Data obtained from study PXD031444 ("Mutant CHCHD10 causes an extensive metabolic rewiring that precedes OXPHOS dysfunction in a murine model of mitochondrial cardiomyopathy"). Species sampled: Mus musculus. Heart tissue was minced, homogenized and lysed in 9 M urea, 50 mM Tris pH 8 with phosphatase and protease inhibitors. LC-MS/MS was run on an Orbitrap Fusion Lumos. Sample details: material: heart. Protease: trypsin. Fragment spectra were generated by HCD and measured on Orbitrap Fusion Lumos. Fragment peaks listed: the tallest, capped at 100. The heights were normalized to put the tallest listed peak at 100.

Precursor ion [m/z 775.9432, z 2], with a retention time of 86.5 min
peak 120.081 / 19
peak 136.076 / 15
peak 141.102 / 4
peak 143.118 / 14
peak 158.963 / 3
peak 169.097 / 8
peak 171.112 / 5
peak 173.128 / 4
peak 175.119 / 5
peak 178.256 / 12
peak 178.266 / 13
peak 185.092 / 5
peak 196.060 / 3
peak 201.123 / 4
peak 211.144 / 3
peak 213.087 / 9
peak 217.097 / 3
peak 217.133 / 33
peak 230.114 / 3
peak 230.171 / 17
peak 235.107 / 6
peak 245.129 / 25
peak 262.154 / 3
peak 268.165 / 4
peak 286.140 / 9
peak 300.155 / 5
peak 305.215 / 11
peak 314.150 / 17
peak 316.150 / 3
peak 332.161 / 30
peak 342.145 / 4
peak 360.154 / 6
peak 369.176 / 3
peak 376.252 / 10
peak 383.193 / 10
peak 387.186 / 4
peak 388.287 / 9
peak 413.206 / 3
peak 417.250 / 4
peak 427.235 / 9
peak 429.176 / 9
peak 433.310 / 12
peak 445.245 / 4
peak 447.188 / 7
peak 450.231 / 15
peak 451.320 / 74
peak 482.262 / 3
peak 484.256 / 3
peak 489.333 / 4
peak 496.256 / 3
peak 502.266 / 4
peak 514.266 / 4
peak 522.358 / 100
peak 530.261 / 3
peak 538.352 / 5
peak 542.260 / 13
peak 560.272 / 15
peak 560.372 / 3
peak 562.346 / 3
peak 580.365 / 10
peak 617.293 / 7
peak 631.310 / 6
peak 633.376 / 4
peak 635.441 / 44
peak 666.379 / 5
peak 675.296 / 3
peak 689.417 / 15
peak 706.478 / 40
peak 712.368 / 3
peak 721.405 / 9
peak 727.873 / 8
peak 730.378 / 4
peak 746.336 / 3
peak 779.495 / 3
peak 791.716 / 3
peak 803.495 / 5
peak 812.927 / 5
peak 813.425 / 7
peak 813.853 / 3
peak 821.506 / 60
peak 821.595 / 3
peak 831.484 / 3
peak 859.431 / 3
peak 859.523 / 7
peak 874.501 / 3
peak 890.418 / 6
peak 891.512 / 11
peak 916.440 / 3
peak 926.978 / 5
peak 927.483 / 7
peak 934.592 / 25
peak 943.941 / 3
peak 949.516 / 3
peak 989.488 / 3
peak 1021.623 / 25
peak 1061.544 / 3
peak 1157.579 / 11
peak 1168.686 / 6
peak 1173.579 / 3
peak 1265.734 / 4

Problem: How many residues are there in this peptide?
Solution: Residue count: 12.

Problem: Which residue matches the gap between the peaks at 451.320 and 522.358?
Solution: The spacing comes out at 71.038. That corresponds to alanine (A), residue mass 71.037.

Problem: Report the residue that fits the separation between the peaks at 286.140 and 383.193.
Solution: The gap equals 97.053 and corresponds to proline (P), which has a residue mass of 97.053.

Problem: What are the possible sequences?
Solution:
1) GIDPFSLDALAK[TMTpro], 99%

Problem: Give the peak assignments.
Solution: 522.36 (y2); 451.32 (y1); 821.51 (y5); 635.44 (y3); 706.48 (y4); 217.13 (int(PF-CO)); 332.16 (int(PFS)); 934.59 (y6); 1021.62 (y7); 245.13 (int(PF)); 120.08 (Imm-F); 314.15 (int(PFS-H2O)); 560.27 (int(PFSLD)); 143.12 (a2); 433.31 (y1-H2O); 305.22 (tag ion); 383.19 (b4); 286.14 (b3); 213.09 (int(DP)); 617.29 (b6); 447.19 (int(DPFS)); 1168.69 (y8); 631.31 (int(PFSLDA)); 360.15 (int(DPF)); 235.11 (int(FS)); 171.11 (b2); 300.16 (int(LDA)); 803.50 (y5-H2O); 185.09 (int(DP-CO)); 387.19 (int(SLDA)); 633.38 (y9^2); 445.25 (int(PFSL)); 1265.73 (y9); 502.27 (a5); 730.38 (b7); 173.13 (int(SL-CO)); 201.12 (int(SL)); 916.44 (b9); 712.37 (b7-H2O); 530.26 (b5); 217.10 (int(FS-H2O)); 316.15 (int(SLD))

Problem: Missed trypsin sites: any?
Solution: Zero.

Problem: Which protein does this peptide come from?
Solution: T-complex protein 1 subunit zeta (Cct6a, P80317), residues 296 to 307.